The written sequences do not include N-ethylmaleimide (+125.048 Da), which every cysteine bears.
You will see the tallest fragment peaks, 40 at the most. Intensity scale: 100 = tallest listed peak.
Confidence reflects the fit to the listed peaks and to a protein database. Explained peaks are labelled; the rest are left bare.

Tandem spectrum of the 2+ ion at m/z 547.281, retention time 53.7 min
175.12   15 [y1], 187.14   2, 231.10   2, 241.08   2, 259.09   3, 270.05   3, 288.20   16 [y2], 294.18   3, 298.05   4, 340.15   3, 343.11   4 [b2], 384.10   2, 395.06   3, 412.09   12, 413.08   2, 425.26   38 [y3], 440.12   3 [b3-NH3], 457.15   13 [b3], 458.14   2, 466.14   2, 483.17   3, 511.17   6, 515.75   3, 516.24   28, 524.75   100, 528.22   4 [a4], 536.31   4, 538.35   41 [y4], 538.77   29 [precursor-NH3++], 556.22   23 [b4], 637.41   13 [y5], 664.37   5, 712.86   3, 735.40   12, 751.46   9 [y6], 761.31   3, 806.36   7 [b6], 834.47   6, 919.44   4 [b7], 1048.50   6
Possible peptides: {"CNNVLHIR": "99%"}
Mods: only the fixed ones
Matched intensity: 49%
Bond coverage: 6 of 7
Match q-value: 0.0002
Neutral mass: 1092.547 Da

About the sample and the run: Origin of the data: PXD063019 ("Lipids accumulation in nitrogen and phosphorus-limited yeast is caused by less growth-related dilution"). Organisms in this study: Yarrowia lipolytica and Rhodotorula toruloides. Sample details: strain: IFO0880; material: cells; method: label-free data-dependent acquisition, Orbitrap Fusion Lumos. Peptides were generated by digestion with trypsin. Spectra were acquired by HCD fragmentation.